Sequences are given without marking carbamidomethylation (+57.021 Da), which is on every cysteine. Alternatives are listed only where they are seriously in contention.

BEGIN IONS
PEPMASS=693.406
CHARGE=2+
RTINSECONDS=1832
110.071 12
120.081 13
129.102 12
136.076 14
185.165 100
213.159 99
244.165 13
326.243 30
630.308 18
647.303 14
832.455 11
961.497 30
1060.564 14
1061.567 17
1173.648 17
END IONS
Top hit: LVLVEEFAVAAPK - 90%
Mods: none
Chemical formula: C66H108N14O18
Matched intensity: 86%
Neutral mass: 1384.797 Da
Matched peaks: 120.081 immonium F, 129.102 y1-18, 185.165 a2, 213.159 b2, 244.165 y2, 326.243 b3, 832.455 y8, 961.497 y9, 1060.564 y10, 1061.567 y10 M+1, 1173.648 y11

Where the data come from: Sample details: material: biological traces on historical clothing; extract: SDS-PAGE single band, trypsin digest. Peptides were produced with trypsin as the protease. Analysis was carried out on Orbitrap Astral.